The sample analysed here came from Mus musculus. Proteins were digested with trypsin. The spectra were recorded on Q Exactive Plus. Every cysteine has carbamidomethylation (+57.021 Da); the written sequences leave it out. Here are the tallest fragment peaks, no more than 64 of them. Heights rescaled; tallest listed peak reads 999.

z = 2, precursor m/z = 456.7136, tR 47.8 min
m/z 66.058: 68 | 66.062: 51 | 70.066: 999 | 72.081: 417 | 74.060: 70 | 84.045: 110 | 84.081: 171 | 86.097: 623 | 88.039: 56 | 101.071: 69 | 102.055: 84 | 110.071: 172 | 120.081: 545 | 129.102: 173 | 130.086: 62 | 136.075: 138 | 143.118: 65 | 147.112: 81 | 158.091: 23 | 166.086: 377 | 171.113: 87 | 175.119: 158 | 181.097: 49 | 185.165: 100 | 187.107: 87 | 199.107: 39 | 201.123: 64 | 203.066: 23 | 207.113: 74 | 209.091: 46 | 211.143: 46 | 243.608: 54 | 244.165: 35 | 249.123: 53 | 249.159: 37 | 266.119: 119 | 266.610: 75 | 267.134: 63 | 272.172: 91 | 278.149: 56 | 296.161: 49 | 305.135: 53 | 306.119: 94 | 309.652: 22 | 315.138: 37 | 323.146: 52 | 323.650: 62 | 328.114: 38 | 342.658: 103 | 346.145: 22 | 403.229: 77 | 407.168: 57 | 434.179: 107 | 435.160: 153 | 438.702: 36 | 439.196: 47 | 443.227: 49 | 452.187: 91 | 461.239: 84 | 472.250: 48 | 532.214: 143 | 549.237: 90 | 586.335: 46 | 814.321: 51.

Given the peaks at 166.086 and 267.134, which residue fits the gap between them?
A gap of 101.048 fits threonine (T), residue mass 101.048.

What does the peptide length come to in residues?
8 residues in total.

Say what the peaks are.
166.086 [y1 +F]; 267.134 [y2 +T]; 461.239 [y4 +PP]; 323.146 [b3 +QGH]; 452.187 [b4 +E]; 549.237 [b5 +P]; 323.650 [b6(2+) +P]; 249.123 [y2-18]; 443.227 [y4-18]; 305.135 [b3-18]; 306.119 [b3-17]; 434.179 [b4-18]; 435.160 [b4-17]; 532.214 [b5-17]; 266.119 [b5-18(2+)]; 266.610 [b5-17(2+)]; 315.138 [b6-17(2+)]; 101.071 [a1]; 158.091 [a2]; 171.113 [internal PT-28]; 181.097 [internal PT-18]; 199.107 [internal PT]; 278.149 [internal PPT-18]; 296.161 [internal PPT]; 70.066 [imm(P)]; 74.060 [imm(T)]; 84.045 [imm(E-18)]; 102.055 [imm(E)]; 110.071 [imm(H)]; 120.081 [imm(F)]

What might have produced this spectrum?
QGHEPPTF
Match probability: 98%

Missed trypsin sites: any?
Missed cleavages: none.

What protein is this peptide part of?
Villin-1 (Vil1, Q62468), residues 700 to 707 (not unique: other genes encoding it, 1).

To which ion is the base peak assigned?
m/z 70.066 is imm(P): the immonium ion of proline.

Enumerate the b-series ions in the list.
b3, b4, b5 and b6.